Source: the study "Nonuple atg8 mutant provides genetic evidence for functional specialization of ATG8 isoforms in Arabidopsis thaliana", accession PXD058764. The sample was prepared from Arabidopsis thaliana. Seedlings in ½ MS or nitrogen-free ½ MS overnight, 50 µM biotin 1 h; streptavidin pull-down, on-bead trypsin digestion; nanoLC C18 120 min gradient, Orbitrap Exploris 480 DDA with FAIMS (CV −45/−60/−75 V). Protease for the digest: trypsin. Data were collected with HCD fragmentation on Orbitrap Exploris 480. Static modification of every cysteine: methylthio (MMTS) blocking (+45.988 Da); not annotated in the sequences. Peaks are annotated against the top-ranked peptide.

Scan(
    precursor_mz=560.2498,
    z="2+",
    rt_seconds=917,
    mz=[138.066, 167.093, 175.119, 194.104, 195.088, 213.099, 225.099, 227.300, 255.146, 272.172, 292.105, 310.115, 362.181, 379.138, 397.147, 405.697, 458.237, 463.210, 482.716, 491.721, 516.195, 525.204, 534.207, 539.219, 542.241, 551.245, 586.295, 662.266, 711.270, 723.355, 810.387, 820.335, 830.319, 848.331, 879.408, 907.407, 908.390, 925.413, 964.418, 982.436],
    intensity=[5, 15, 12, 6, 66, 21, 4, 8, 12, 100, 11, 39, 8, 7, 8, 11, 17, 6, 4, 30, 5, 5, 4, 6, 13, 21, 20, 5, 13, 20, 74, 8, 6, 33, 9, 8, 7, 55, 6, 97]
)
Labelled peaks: [(175.119, "y1 +R"), (272.172, "y2 +P"), (982.436, "y7"), (491.721, "y7++"), (662.266, "b5"), (848.331, "b6 +W"), (255.146, "y2-NH3"), (964.418, "y7-H2O"), (482.716, "y7-H2O++"), (830.319, "b6-H2O"), (820.335, "a6"), (551.245, "precursor-H2O++")]
Interpretation: HFFDDWPR (prob. 75%)